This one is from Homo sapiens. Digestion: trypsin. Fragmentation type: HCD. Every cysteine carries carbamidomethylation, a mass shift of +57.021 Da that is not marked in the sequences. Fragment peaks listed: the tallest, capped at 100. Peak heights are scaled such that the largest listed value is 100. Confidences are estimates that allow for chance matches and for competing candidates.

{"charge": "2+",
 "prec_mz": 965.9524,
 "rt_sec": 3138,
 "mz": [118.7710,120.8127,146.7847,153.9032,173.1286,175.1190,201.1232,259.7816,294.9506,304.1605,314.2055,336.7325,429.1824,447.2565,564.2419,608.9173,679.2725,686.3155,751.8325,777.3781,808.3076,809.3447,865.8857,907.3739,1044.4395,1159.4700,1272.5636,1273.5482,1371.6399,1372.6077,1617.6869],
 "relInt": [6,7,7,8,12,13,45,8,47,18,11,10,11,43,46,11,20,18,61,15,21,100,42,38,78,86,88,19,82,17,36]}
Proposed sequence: SLIN(deam)MVLDHVEDMEER [confident]
Calculated mass: 1929.8812 Da; Protein match: DNA excision repair protein ERCC-6-like (ERCC6L, Q2NKX8); Location: 1098-1113; Stretches of unproven order: S1-L2, M13-E14
Annotated peaks: 173.1286 -> a2; 175.1190 -> y1; 201.1232 -> b2; 304.1605 -> y2; 314.2055 -> b3; 564.2419 -> y4; 679.2725 -> y5; 686.3155 -> y11^2; 751.8325 -> y12^2; 808.3076 -> y6; 809.3447 -> y13^2; 865.8857 -> y14^2; 907.3739 -> y7; 1044.4395 -> y8; 1159.4700 -> y9; 1272.5636 -> y10; 1371.6399 -> y11; 1617.6869 -> y13